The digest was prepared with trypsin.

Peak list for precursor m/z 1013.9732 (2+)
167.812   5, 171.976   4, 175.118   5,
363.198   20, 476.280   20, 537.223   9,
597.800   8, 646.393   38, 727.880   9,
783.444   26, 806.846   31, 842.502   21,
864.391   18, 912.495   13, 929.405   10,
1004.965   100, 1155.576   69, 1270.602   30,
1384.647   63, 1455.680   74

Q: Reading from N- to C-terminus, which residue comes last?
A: Arginine, symbol R.

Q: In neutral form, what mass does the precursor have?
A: 2025.932 Da [(m/z − 1.00728) × 2].

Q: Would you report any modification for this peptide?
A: No modifications to list.

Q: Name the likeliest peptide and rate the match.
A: LGENSAANDGGEEHGIITSR
Estimated confidence: 0.99

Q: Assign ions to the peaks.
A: [(175.118, "y1"), (363.198, "y3"), (476.280, "y4"), (646.393, "y6"), (783.444, "y7"), (864.391, "y17(2+)"), (912.495, "y8"), (929.405, "b10"), (1004.965, "precursor-H2O(2+)"), (1155.576, "y11"), (1270.602, "y12"), (1384.647, "y13"), (1455.680, "y14")]

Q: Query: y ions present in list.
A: y1, y3, y4, y6, y7, y8, y11, y12, y13, y14 and y17.

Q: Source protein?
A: La-related protein 1A (LARP1A, Q940X9), residues 556 to 575; number of other genes with the same peptide: 4.

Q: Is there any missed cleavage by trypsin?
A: None were missed.